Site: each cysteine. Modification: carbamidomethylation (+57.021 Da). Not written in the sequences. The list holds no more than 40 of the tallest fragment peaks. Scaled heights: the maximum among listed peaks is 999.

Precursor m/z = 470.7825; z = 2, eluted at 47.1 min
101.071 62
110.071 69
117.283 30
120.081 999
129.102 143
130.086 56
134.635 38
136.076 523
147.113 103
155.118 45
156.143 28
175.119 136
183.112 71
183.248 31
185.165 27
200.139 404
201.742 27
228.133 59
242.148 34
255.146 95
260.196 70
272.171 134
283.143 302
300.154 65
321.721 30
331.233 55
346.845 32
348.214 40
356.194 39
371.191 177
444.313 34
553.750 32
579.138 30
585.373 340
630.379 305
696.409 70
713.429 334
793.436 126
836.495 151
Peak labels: 175.12 [y1], 272.17 [y2], 585.37 [y5], 713.43 [y6], 228.13 [b2], 356.19 [b3], 255.15 [y2-NH3], 696.41 [y6-NH3], 348.21 [y6-H2O 2+], 200.14 [a2], 101.07 [Imm-Q]
Ranked matches:
1) NLQLSLPR (probable, 95%)
Mods: none; Molecular formula: C41H73N13O12; Precursor mass error: +0.3 ppm; Share of listed intensity explained: 32%; Bond coverage: 4 of 7; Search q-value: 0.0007; Organism: Homo sapiens; Neutral mass: 939.550 Da; Order not fixed by the main ion series: N1-L2, L4-L6

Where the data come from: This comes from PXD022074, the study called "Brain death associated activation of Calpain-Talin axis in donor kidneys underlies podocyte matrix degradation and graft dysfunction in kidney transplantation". The material is from Homo sapiens. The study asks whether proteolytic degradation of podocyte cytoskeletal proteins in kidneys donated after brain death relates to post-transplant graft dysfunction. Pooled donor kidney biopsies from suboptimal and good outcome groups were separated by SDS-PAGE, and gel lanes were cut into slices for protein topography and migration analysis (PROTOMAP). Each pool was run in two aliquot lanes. Sample conditions: run type: fraction series; material: kidney cortex biopsy, pooled; fraction: gel slice 03. Proteins were subjected to digestion with trypsin. These spectra were measured on Q Exactive HF.